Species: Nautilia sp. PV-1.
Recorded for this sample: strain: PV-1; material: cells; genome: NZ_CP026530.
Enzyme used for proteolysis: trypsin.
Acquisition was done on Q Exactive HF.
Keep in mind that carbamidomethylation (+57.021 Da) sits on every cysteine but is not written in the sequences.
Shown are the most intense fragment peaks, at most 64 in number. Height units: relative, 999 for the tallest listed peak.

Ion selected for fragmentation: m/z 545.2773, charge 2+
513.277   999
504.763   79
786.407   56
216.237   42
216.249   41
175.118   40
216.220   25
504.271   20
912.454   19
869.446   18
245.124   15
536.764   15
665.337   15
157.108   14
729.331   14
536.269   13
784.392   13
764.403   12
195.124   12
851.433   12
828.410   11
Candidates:
1) RM(ox)PAGEAVSR (confidence 90%)
Elemental formula: C43H76N16O15S; Precursor error: +0.3 ppm; Explained intensity: 83%; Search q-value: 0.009; Protein match: NADH-ubiquinone oxidoreductase (NAMH_1421, B9L625); Location: 475-484; Neutral mass: 1088.540 Da
Peak assignments: 157.108 y1-H2O, 175.118 y1, 245.124 y2-NH3, 513.277 p-CH4SO++, 536.269 p-H2O++, 536.764 p-NH3++, 665.337 b7-CH4SO, 729.331 b7, 764.403 b8-CH4SO, 786.407 y8, 828.410 b8, 851.433 b9-CH4SO, 869.446 y9-CH4SO